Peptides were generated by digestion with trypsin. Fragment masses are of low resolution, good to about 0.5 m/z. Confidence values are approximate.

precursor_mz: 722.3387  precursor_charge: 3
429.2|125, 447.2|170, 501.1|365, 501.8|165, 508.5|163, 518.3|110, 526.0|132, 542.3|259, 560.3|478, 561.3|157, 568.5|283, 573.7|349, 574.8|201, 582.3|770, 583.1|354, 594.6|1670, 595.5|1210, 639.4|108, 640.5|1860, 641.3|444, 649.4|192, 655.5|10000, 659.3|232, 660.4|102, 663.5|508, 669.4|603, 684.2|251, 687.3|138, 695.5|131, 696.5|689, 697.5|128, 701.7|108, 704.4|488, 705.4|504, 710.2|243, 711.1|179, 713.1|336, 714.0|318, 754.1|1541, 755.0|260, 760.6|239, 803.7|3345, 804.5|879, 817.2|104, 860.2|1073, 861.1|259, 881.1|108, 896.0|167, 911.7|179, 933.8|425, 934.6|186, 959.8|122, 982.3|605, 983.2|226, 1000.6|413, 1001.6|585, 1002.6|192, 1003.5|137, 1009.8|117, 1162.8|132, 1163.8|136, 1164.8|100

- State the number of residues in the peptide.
  It has 20 residues.

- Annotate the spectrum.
  582.3: y11²⁺ | 696.5: y13²⁺ +NN | 754.1: y14²⁺ +D | 803.7: y15²⁺ +V | 655.5: y18³⁺ +PFI | 560.3: b5 | 659.3: b6 +V | 594.6: b11²⁺ | 542.3: b5-H2O | 860.2: y16²⁺ or b17²⁺ | 660.4: b6 13C

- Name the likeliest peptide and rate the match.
  1. DSPFIVDNNQGGGFVGDRDR [99%]

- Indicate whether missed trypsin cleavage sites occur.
  The chain stayed uncut after R18, which makes 1.

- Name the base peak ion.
  The ion observed at m/z 655.5 is y18³⁺. It represents the last 18 residues (PFIVDNNQGGGFVGDRDR), charge 3+.

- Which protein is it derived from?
  Phosphofructokinase domain-containing protein (CHLRE_06g262900v5, A8HX70), residues 101 to 120.

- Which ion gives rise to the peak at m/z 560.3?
  The peak at m/z 560.3 belongs to b5, i.e. the first 5 residues (DSPFI), charge 1+.